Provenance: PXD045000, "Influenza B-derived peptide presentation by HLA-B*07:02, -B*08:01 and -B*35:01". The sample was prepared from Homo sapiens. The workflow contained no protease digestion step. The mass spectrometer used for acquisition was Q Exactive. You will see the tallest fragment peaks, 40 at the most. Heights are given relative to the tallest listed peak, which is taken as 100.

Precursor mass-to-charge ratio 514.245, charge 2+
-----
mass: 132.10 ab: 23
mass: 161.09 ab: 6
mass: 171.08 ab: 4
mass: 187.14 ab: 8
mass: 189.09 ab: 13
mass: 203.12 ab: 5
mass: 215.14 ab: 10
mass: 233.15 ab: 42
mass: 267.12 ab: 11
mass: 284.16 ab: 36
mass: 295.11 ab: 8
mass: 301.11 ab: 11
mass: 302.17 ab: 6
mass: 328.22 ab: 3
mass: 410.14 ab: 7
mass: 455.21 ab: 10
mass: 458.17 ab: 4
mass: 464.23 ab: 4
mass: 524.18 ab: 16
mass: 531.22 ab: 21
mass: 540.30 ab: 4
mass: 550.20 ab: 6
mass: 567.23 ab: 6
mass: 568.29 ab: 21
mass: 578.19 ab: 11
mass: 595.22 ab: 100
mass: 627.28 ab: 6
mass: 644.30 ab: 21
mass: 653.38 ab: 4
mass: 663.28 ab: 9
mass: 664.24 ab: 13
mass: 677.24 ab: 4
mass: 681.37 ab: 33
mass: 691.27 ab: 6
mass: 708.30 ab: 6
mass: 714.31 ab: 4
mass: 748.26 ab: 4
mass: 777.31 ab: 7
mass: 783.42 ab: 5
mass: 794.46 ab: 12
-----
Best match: M[+15.9949]FDNALSTL
Certainty: confident
Theoretical neutral mass: 1026.4692 Da; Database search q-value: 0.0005; From protein: Superkiller complex protein 2 (SKIC2, Q15477); Neutral mass: 1026.475 Da
Labelled peaks: 132.10 = y1, 161.09 = internal ST-CO, 171.08 = internal ST-H2O, 189.09 = internal ST, 215.14 = y2-H2O, 233.15 = y2, 267.12 = a2, 295.11 = b2, 301.11 = internal DNA, 302.17 = y3-H2O, 410.14 = b3, 524.18 = b4, 531.22 = b5-CH4SO, 578.19 = b5-NH3, 595.22 = b5, 644.30 = b6-CH4SO, 691.27 = b6-NH3, 708.30 = b6